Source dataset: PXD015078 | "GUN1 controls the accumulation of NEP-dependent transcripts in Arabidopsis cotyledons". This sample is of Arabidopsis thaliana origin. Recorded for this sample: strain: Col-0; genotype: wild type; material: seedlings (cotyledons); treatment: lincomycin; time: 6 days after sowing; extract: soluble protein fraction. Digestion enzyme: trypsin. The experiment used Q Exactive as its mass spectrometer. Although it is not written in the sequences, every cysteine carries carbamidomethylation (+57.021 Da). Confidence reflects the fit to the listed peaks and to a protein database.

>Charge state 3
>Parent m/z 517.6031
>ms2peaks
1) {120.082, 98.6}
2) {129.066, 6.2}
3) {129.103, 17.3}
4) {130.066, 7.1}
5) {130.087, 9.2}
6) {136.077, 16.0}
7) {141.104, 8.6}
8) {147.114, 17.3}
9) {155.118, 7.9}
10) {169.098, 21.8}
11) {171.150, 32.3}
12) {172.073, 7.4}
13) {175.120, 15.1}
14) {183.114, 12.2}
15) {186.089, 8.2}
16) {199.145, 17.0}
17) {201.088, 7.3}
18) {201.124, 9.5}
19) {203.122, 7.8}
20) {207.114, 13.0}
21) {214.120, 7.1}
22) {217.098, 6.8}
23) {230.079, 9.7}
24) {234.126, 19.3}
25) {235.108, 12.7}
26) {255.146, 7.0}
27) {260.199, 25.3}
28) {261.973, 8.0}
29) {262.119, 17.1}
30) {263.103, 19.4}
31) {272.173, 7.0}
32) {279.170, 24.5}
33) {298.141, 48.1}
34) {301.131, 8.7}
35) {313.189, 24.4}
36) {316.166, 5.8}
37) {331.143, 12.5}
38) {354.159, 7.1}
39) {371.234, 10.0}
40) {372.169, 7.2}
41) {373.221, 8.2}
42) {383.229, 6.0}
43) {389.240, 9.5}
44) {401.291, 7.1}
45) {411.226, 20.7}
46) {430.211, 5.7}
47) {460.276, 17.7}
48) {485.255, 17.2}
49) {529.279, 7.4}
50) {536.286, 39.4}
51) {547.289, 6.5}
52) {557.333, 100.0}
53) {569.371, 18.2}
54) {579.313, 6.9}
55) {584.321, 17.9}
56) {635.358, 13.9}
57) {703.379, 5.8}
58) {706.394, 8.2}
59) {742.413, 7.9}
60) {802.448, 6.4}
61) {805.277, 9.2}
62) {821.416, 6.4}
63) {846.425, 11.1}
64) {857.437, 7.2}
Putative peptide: VVNFSFDGQPAELK
Estimated probability: 0.99
Molecular formula: C71H107N17O22
Calculated mass: 1549.7777 Da
Precursor mass error: +6.3 ppm
Intensity explained: 65%
Backbone bonds with an ion: 10 of 13
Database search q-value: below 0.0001
Protein match: Aconitate hydratase 3, mitochondrial (ACO3, Q9SIB9)
Location: 508-521
Organism: Arabidopsis thaliana
Measured neutral mass: 1549.787 Da
Residues whose order the peaks leave open: F4-S5, G8-Q9
Ion assignments: 120.082 -> immonium F, 129.103 -> y1-H2O, 130.087 -> y1-NH3, 141.104 -> PA-CO internal, 147.114 -> y1, 169.098 -> PA internal, 171.150 -> a2, 186.089 -> GQ internal, 199.145 -> b2, 201.088 -> AE internal, 207.114 -> FS-CO internal, 214.120 -> VN internal, 217.098 -> FS-H2O internal, 234.126 -> NF-CO internal, 235.108 -> FS internal, 260.199 -> y2, 262.119 -> NF internal, 263.103 -> FD internal, 279.170 -> y5++, 298.141 -> PAE internal, 313.189 -> b3, 371.234 -> y3-H2O, 389.240 -> y3, 411.226 -> PAEL internal, 460.276 -> y4, 529.279 -> b5-H2O, 547.289 -> b5, 557.333 -> y5, 742.413 -> y7, 857.437 -> y8